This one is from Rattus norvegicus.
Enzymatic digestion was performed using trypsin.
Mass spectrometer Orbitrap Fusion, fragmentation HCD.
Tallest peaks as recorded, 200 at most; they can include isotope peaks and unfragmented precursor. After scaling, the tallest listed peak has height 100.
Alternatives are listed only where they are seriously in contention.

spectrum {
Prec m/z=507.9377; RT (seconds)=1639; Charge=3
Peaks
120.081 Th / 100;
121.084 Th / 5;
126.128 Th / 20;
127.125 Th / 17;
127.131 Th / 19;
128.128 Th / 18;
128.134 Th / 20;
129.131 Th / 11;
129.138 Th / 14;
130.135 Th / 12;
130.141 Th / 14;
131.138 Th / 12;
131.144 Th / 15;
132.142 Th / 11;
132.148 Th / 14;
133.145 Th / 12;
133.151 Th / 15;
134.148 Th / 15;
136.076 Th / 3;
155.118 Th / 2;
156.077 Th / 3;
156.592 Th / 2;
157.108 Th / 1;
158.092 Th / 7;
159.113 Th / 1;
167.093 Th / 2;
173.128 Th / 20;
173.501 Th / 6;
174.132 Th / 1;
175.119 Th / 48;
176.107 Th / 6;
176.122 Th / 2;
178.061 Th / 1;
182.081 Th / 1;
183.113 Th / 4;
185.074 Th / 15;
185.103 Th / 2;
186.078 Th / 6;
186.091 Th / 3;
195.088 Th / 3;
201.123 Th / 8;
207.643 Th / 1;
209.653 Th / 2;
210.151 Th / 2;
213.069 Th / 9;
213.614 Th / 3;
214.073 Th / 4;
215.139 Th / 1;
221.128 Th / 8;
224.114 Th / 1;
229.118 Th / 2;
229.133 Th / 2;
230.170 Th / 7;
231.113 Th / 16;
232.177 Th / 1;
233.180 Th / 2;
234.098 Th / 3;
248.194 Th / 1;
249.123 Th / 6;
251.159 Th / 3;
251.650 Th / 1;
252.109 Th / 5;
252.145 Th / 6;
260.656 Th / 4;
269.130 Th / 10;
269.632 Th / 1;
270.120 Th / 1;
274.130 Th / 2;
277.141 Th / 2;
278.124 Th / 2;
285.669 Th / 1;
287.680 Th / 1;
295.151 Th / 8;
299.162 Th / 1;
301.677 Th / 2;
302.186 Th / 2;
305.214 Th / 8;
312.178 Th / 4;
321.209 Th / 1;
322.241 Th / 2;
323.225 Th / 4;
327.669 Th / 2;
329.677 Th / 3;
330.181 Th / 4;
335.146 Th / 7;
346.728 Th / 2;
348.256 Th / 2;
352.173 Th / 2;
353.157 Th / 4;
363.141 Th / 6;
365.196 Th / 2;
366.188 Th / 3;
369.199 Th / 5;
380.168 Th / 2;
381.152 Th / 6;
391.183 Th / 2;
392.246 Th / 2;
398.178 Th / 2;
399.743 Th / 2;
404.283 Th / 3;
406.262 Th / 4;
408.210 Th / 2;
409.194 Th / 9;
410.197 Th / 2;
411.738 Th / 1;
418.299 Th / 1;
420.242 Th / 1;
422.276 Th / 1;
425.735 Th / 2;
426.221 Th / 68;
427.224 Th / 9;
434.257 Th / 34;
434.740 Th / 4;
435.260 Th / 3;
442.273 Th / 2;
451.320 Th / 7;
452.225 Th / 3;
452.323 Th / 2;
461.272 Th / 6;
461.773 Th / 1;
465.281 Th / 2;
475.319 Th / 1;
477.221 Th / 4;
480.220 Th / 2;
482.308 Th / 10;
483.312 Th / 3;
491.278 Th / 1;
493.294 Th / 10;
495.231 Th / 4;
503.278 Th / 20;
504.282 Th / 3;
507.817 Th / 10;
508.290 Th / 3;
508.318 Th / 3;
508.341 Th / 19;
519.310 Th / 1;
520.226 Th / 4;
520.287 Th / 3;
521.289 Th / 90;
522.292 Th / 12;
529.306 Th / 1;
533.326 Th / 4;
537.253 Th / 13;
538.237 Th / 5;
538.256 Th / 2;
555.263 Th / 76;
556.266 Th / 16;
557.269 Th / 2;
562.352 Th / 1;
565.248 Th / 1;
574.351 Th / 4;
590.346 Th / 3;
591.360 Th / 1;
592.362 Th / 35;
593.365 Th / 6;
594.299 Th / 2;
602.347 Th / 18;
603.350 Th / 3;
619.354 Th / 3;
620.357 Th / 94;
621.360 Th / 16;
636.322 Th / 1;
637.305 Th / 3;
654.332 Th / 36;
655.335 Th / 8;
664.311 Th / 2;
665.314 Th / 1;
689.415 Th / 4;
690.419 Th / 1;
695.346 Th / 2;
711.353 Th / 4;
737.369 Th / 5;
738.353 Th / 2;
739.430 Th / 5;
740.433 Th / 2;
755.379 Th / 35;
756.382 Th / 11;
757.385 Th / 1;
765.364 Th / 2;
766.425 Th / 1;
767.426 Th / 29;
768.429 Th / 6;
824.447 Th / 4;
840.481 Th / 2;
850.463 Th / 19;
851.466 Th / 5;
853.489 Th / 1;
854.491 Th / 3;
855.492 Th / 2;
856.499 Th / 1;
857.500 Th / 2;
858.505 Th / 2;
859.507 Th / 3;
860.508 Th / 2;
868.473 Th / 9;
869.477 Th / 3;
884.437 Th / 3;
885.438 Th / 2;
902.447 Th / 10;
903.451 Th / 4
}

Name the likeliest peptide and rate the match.
[+304.2071]-ESVFTVEGGHR [almost certain, 99%]

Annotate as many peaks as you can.
immonium F (120.081); immonium F M+1 (121.084); tag reporter (126.128); tag reporter (127.125); tag reporter (127.131); tag reporter (128.128); tag reporter (128.134); tag reporter (129.131); tag reporter (129.138); tag reporter (130.135); tag reporter (130.141); tag reporter (131.138); tag reporter (131.144); tag reporter (132.142); tag reporter (132.148); tag reporter (133.145); tag reporter (133.151); tag reporter (134.148); y2++ (156.592); y1-H2O (157.108); y1-NH3 (158.092); int GH-CO (167.093); int TV-CO (173.128); int TV-CO M+1 (174.132); y1 (175.119); y1 M+1 (176.122); int TV-H2O (183.113); y3++ (185.103); int GH (195.088); int TV (201.123); y4++ (213.614); int FT-CO (221.128); int VE (229.118); int FT-H2O (231.113); int FT (249.123); int GGH (252.109); y5-H2O++ (269.130); y5-H2O++ M+1 (269.632); y2-NH3 (295.151); cleaved tag (305.214); y2 (312.178); y6++ (327.669); y3-NH3 (352.173); y3 (369.199); int EGGH (381.152); a1 (406.262); y4-H2O (408.210); y4-NH3 (409.194); y4-NH3 M+1 (410.197); y4 (426.221); y4 M+1 (427.224); b1 (434.257); b1 M+1 (435.260); a2 (493.294); b2-H2O (503.278); b2-H2O M+1 (504.282); b2 (521.289); b2 M+1 (522.292); y5-H2O (537.253); y5-NH3 (538.237); y5-H2O M+1 (538.256); y5 (555.263); y5 M+1 (556.266); y5 M+2 (557.269); a3 (592.362); a3 M+1 (593.365); b3-H2O (602.347); b3-H2O M+1 (603.350); b3 (620.357); b3 M+1 (621.360); y6-H2O (636.322); y6-NH3 (637.305); y6 (654.332); y6 M+1 (655.335); y7-H2O (737.369); y7-NH3 (738.353); a4 (739.430); a4 M+1 (740.433); y7 (755.379); y7 M+1 (756.382); y7 M+2 (757.385); b4 (767.426); b4 M+1 (768.429); a5 (840.481); b5-H2O (850.463); b5-H2O M+1 (851.466); b5 (868.473); b5 M+1 (869.477); y8-H2O (884.437); y8-H2O M+1 (885.438); y8 (902.447); y8 M+1 (903.451)

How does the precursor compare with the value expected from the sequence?
+0.3 ppm, based on a calculated m/z of 507.9375.

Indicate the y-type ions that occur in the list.
y1, y2, y3, y4, y5, y6, y7 and y8.